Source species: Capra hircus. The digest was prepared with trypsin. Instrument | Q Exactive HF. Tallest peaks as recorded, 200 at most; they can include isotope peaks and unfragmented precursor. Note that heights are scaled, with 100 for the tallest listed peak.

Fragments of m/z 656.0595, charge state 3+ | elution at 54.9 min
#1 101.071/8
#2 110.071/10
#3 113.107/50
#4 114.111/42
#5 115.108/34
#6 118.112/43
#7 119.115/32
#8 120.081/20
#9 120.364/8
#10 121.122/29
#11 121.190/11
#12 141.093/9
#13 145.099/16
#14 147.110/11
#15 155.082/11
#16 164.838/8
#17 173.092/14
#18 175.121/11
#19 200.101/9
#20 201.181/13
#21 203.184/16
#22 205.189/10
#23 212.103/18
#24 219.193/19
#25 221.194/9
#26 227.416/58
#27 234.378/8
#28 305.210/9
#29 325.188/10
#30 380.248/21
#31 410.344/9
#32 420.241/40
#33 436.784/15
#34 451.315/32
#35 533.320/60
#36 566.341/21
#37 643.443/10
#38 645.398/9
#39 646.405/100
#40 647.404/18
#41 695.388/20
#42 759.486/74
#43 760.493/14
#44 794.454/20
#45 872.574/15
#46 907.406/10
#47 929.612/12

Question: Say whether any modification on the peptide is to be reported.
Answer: Yes; an iTRAQ 8-plex tag on the N-terminus and an iTRAQ 8-plex tag on K13.

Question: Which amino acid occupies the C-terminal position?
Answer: K = lysine.

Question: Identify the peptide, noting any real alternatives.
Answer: [+304.2054]-DLILLGATAVEDK[+304.2054]
How sure: 0.99

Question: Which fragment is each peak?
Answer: 113.107: tag reporter | 114.111: tag reporter | 115.108: tag reporter | 118.112: tag reporter | 119.115: tag reporter | 121.122: tag reporter | 155.082: internal AT-H2O | 173.092: internal AT | 305.210: cleaved tag | 420.241: b1 | 451.315: y1 | 533.320: b2 | 566.341: y2 | 646.405: b3 | 647.404: b3 isotope | 695.388: y3 | 759.486: b4 | 760.493: b4 isotope | 794.454: y4 | 872.574: b5 | 929.612: b6

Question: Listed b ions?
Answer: b1, b2, b3, b4, b5 and b6.

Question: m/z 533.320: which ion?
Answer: That's b2 at m/z 533.320, in other words the first 2 residues (DL), charge 1+.

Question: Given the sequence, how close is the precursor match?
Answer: By calculation the m/z is 656.0609, which means an error of -2.1 ppm.

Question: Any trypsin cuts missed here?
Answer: Missed cleavages: none.